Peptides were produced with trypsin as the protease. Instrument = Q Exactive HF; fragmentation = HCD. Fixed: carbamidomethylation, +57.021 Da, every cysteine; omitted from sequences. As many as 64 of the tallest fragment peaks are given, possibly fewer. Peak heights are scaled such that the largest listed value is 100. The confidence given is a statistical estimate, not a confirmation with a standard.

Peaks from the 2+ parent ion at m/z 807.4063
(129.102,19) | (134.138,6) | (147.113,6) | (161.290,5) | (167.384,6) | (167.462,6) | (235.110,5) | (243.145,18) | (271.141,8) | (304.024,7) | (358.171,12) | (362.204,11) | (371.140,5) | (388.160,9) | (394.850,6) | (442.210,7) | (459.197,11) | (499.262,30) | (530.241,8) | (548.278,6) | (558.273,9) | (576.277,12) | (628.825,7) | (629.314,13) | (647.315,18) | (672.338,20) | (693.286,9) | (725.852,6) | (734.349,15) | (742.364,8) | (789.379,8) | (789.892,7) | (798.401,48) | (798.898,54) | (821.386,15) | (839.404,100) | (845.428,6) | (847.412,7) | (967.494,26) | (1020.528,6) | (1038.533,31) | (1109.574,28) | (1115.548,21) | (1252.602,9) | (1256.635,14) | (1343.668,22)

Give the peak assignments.
mz,ion
147.113,y(1) +K
362.204,y(3) +SQ
499.262,y(4) +H
839.404,y(7) +PQD
967.494,y(8) +K
1038.533,y(9) +A
1109.574,y(10) +A
1256.635,y(11) +F
628.825,y(11)(2+)
1343.668,y(12) +S
672.338,y(12)(2+)
271.141,b(4)
358.171,b(5) +S
576.277,b(7) +FA
647.315,b(8) +A
1115.548,b(12)
558.273,b(12)(2+)
1252.602,b(13) +H
734.349,b(15)(2+) +SQ
129.102,y(1)-18
821.386,y(7)-18
1020.528,y(9)-18
243.145,a(4)
798.401,p-18(2+)
798.898,p-17(2+)
235.110,int SF

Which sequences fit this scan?
GGGVSFAAKPQDHSQK
Match probability: 99%
Alternatives: none found

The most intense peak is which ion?
m/z 839.404, ion y(7), the last 7 residues (PQDHSQK), charge 1+.